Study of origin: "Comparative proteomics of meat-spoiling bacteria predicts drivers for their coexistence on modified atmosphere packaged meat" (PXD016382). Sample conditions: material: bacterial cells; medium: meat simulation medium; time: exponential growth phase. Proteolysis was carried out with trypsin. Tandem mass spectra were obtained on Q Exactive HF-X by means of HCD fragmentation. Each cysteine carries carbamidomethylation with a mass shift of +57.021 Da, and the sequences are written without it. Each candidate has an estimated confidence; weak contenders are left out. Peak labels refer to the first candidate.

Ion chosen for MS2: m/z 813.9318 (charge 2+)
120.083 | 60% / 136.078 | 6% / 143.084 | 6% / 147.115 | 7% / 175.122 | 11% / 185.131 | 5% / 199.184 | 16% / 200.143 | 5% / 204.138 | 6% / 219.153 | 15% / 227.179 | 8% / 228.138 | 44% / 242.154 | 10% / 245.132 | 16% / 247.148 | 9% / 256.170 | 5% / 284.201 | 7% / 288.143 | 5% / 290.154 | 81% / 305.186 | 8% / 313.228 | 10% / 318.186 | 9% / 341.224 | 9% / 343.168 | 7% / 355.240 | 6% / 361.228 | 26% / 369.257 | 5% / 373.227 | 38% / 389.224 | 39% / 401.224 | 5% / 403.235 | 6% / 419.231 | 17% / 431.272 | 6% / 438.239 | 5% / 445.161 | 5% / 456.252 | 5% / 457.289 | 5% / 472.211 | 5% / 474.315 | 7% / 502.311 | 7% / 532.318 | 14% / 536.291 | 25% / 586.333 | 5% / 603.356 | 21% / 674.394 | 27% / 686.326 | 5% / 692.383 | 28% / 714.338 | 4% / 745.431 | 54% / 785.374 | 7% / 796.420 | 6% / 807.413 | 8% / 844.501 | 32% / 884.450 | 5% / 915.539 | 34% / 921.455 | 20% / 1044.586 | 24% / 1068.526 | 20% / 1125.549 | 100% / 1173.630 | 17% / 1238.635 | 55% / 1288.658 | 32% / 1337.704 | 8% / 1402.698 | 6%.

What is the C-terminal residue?
Arginine (R)

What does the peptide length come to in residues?
15 residues in total.

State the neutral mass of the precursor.
Evaluating 2 × (m/z − 1.00728) gives 1625.849 Da.

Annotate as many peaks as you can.
175.122 y1+ | 373.227 y3+ | 536.291 y4+ | 692.383 y6+ | 807.413 y7+ | 921.455 y8+ | 1068.526 y9+ | 1125.549 y10+ | 1238.635 y11+ | 1337.704 y12+ | 143.084 b2+ | 290.154 b3+ | 389.224 b4+ | 502.311 b5+ | 361.228 a4+ | 474.315 a5+ | 219.153 internal FV-CO | 247.148 internal FV | 318.186 internal AFV | 431.272 internal AFVL | 120.083 imm(F) | 136.078 imm(Y)

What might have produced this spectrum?
AAFVLGFNDGVYPTR
Certainty: 0.99
Not ruled out: none in contention

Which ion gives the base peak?
Ion y10+ is the peak at m/z 1125.549: the last 10 residues (GFNDGVYPTR), charge 1+.

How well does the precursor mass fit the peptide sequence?
Calc. m/z 813.9174, error +17.7 ppm.